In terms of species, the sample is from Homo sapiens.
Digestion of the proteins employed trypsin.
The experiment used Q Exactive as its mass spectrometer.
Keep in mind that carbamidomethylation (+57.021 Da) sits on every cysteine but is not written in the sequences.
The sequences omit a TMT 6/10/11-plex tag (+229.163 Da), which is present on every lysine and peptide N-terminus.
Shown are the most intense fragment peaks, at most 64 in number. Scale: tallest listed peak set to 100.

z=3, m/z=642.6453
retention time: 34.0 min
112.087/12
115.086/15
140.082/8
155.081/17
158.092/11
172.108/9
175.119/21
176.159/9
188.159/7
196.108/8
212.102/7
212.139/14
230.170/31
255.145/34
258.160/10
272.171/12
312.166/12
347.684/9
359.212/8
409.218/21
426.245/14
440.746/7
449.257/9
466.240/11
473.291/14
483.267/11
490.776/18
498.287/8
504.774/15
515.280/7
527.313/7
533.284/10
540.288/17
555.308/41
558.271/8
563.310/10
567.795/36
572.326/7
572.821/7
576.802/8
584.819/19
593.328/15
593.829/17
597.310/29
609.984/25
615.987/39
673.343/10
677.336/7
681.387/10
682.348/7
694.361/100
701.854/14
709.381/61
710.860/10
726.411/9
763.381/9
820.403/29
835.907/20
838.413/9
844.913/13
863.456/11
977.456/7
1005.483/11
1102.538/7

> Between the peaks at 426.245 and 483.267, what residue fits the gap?
Taking the difference yields 57.022, in agreement with glycine (G), residue mass 57.021.

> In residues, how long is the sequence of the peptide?
It has 18 residues.

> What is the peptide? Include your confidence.
ERGPGPGQGS(ph)PGGGPGPR, probability 99%

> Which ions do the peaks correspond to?
112.087 -> imm. R-17; 155.081 -> internal GP; 158.092 -> y1-17; 175.119 -> y1; 212.102 -> internal GPG; 230.170 -> intact tag; 255.145 -> y2-17; 258.160 -> b2^2+; 272.171 -> y2; 312.166 -> y3-17; 347.684 -> y8^2+; 359.212 -> b1; 409.218 -> y4-17; 426.245 -> y4; 440.746 -> b7^2+; 466.240 -> y5-17; 483.267 -> y5; 498.287 -> b2-17; 504.774 -> b8^2+; 533.284 -> b9^2+; 540.288 -> y6; 555.308 -> b3-17; 567.795 -> b10-98^2+; 597.310 -> y7; 609.984 -> parent-98^3+; 673.343 -> b13-98^2+; 677.336 -> y8-17; 694.361 -> y8; 701.854 -> b14-98^2+; 709.381 -> b5-17; 726.411 -> b5; 763.381 -> y9-98; 820.403 -> y10-98; 863.456 -> b7-17; 1005.483 -> y12-98; 1102.538 -> y13-98

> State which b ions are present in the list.
b1, b2, b5, b7, b8 and b9.

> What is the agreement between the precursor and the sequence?
The calculated m/z is 642.6442, so the error is +1.7 ppm.

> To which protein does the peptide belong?
Probable tRNA (uracil-O(2)-)-methyltransferase (TRMT44, Q8IYL2), residues 69 to 86.

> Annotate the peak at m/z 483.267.
That's y5 at m/z 483.267, in other words the last 5 residues (GPGPR), charge 1+.